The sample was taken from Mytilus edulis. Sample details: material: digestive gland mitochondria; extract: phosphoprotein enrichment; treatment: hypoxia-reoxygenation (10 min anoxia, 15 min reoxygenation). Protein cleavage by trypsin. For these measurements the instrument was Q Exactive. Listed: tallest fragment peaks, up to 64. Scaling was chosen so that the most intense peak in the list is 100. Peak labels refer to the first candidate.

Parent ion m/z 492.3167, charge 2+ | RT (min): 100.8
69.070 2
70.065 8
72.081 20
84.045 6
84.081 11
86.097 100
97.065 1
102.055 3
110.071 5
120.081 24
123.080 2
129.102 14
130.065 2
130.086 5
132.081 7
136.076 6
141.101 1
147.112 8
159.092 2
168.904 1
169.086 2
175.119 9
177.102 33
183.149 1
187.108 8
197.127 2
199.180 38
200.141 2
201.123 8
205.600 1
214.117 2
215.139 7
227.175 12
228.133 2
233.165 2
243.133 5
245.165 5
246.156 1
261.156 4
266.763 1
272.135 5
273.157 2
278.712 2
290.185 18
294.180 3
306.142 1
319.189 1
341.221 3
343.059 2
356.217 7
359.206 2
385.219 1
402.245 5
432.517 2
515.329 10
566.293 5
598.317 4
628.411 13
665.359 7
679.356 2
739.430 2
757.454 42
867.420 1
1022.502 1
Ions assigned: 175.119 -> y1, 402.245 -> y3, 515.329 -> y4, 628.411 -> y5, 757.454 -> y6, 227.175 -> b2, 356.217 -> b3, 272.135 -> y2-NH3, 385.219 -> y3-NH3, 199.180 -> a2, 200.141 -> LN-CO internal, 215.139 -> IE-CO internal, 228.133 -> LN internal, 243.133 -> IE internal, 84.045 -> imm. E-H2O, 86.097 -> imm. L/I, 102.055 -> imm. E
Peptide: LIEILLNR, probability 0.99
PTMs: none | Formula: C45H82N12O12 | Monoisotopic mass: 982.6175 Da | Explained intensity: 52% | Bonds covered: 5 of 7 | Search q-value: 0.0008 | Taxon: Mytilus edulis